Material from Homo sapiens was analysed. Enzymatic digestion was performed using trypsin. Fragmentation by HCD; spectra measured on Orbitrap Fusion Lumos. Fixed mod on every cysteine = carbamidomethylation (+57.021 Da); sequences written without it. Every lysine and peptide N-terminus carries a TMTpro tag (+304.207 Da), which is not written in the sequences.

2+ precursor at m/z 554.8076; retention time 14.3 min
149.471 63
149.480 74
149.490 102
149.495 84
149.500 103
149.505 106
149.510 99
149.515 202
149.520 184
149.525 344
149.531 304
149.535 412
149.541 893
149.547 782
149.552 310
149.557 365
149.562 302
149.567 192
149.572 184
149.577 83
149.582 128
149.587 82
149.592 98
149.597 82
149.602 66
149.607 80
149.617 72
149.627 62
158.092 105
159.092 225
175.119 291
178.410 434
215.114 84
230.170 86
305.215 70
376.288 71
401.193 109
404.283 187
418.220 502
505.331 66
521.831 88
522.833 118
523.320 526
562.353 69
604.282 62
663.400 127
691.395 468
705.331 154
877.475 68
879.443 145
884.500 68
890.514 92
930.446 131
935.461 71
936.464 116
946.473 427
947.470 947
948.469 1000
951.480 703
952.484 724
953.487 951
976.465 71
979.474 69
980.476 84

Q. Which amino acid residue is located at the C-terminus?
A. Arginine, symbol R.

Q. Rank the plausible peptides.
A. VTGEWGR
Confidence: 0.99
Next best: none in contention

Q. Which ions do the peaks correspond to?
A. 175.119 = y(1), 418.220 = y(3), 604.282 = y(5), 705.331 = y(6), 404.283 = b(1), 505.331 = b(2), 562.353 = b(3), 691.395 = b(4), 877.475 = b(5), 158.092 = y(1)-NH3, 215.114 = y(2)-NH3, 401.193 = y(3)-NH3, 376.288 = a(1), 663.400 = a(4), 159.092 = imm W, 305.215 = whole tag

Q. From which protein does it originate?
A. Peroxiredoxin-5, mitochondrial (PRDX5, P30044), residues 133 to 139.

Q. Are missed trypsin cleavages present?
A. No site was missed.

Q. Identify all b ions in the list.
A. b1, b2, b3, b4 and b5.

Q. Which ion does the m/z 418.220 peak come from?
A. That peak, m/z 418.220, is y(3): the last 3 residues (WGR), charge 1+.